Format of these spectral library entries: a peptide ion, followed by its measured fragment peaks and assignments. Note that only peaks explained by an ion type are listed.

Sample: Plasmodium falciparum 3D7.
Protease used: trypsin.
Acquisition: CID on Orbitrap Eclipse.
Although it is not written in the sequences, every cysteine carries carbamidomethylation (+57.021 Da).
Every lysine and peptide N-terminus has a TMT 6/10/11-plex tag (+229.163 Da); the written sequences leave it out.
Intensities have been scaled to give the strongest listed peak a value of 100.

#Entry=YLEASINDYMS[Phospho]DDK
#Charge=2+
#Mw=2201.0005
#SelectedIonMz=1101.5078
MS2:
376.276, 39 = y1; 491.303, 35 = y2; 506.318, 15 = b2; 635.360, 41 = b3; 706.397, 27 = b4; 793.430, 20 = b5; 806.392, 17 = y5-H3PO4; 888.504, 14 = b6-H2O; 906.514, 15 = b6; 969.456, 77 = y6-H3PO4
1020.557, 13 = b7; 1067.435, 16 = y6; 1135.584, 83 = b8; 1136.587, 100 = b8 isotope; 1198.526, 22 = y8-H3PO4; 1199.529, 27 = y8-H3PO4 isotope; 1298.649, 13 = b9; 1299.651, 20 = b9 isotope; 1398.643, 16 = y10-H3PO4; 1399.645, 26 = y10-H3PO4 isotope
1469.677, 13 = y11-H3PO4
END
Est. probability: 0.99

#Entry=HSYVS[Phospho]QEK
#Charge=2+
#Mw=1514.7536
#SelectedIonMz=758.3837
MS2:
230.170, 28 = tag ion; 339.234, 12 = a1; 367.229, 36 = b1; 376.276, 37 = y1; 454.261, 24 = b2; 505.319, 8 = y2; 599.314, 12 = b3-H2O; 617.325, 30 = b3; 633.377, 20 = y3; 688.394, 10 = a4
702.399, 41 = y4-H3PO4; 716.393, 16 = b4; 749.379, 80 = p-H2O^2+; 785.415, 26 = b5-H3PO4; 801.467, 36 = y5-H3PO4; 964.531, 44 = y6-H3PO4; 1042.513, 32 = b7-H3PO4; 1051.563, 100 = y7-H3PO4; 1140.488, 13 = b7; 1149.542, 8 = y7
END
Est. probability: 0.99